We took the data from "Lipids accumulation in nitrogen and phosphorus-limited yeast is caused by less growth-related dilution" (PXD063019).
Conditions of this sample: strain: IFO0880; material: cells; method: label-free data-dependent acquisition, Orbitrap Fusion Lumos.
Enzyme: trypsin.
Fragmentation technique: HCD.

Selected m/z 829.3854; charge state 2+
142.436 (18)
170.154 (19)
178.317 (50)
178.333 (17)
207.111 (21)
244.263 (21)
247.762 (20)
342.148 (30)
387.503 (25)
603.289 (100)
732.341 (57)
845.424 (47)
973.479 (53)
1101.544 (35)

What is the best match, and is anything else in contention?
LC[Nethylmaleimide]NTQQLEPEMAR, very high, 99%

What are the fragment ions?
* 603.289 = y(5)
* 732.341 = y(6) +E
* 845.424 = y(7) +L
* 973.479 = y(8) +Q
* 1101.544 = y(9) +Q
* 342.148 = b(2) +LC[Nethylmaleimide]

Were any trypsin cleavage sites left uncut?
Count: 0.